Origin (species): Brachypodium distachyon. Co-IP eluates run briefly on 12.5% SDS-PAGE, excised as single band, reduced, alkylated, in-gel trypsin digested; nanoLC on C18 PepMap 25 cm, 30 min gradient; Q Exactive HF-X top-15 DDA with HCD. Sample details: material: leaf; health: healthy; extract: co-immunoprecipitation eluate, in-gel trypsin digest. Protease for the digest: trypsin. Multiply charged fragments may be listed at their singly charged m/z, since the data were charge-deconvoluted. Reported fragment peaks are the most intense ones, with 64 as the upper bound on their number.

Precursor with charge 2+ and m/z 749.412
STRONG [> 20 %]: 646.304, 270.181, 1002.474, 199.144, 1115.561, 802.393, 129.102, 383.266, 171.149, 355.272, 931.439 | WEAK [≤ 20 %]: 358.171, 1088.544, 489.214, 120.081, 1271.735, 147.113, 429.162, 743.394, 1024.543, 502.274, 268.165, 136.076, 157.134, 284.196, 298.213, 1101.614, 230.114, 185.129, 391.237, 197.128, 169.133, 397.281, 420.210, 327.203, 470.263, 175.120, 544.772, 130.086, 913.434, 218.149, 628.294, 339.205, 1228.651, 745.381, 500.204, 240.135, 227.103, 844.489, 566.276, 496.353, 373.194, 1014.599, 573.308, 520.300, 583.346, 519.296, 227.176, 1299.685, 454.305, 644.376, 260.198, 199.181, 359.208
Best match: VVAIIAEGVPESDAK (99%)
Molecular formula: C66H112N16O23
Monoisotopic mass: 1496.8086 Da
Share of listed intensity explained: 72%
Bond coverage: 11 of 14
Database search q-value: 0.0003
Source protein: ATP citrate synthase (LOC100829187, I1HET7)
Residues: 106-120
Observed mass: 1496.809 Da
Assignments:
147.113 y1+
218.149 y2+
420.210 y4+
646.304 y6+
745.381 y7+
373.194 y7++
802.393 y8+
931.439 y9+
1002.474 y10+
1115.561 y11+
1228.651 y12+
1299.685 y13+
199.144 b2+
270.181 b3+
383.266 b4+
496.353 b5+
129.102 y1-H2O+
130.086 y1-NH3+
628.294 y6-H2O+
913.434 y9-H2O+
171.149 a2+
355.272 a4+
157.134 int AI-CO
169.133 int VP-CO
185.129 int AI
197.128 int VP
199.181 int II-CO
227.103 int PE
227.176 int II
284.196 int VAI
298.213 int AII
397.281 int VAII
429.162 int PESD